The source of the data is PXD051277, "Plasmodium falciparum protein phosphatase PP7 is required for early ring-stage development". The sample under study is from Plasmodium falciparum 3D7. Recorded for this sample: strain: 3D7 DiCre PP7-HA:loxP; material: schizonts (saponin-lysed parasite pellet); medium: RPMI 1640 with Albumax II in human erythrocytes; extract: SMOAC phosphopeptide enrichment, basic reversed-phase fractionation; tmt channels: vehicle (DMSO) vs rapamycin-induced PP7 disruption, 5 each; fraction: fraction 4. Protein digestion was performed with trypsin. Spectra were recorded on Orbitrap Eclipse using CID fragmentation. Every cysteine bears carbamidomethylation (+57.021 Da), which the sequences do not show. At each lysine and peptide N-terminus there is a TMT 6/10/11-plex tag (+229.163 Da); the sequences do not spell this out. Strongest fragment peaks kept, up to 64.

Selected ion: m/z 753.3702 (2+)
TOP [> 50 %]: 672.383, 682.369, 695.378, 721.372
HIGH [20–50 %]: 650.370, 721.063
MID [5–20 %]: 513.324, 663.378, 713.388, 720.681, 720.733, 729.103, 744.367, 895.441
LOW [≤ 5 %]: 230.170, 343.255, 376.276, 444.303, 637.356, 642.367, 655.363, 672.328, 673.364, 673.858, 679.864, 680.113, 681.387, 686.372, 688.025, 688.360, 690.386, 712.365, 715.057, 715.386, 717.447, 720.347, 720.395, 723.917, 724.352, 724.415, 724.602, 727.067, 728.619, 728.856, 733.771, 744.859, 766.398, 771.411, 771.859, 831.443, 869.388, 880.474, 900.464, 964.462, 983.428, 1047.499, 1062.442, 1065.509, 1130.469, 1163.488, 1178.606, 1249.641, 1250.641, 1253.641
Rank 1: ITS(ph)EENM(ox)K
Conf.: 90%
Mods: phosphorylation on S3 and oxidation on M7
Mass error: +0.6 ppm
Bond coverage: 7 of 7
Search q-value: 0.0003
Measured neutral mass: 1504.726 Da
Assigned peaks: 230.170: whole tag | 343.255: b1 | 376.276: y1 | 444.303: b2 | 513.324: b3-H3PO4 | 637.356: y3 | 642.367: b4-H3PO4 | 721.372: parent-CH4SO 2+ | 744.367: parent-H2O 2+ | 744.859: parent-NH3 2+ | 766.398: y4 | 771.411: b5-H3PO4 | 831.443: y5-CH4SO | 869.388: b5 | 895.441: y5 | 964.462: y6-H3PO4 | 983.428: b6 | 1062.442: y6 | 1065.509: y7-H3PO4 | 1130.469: b7 | 1163.488: y7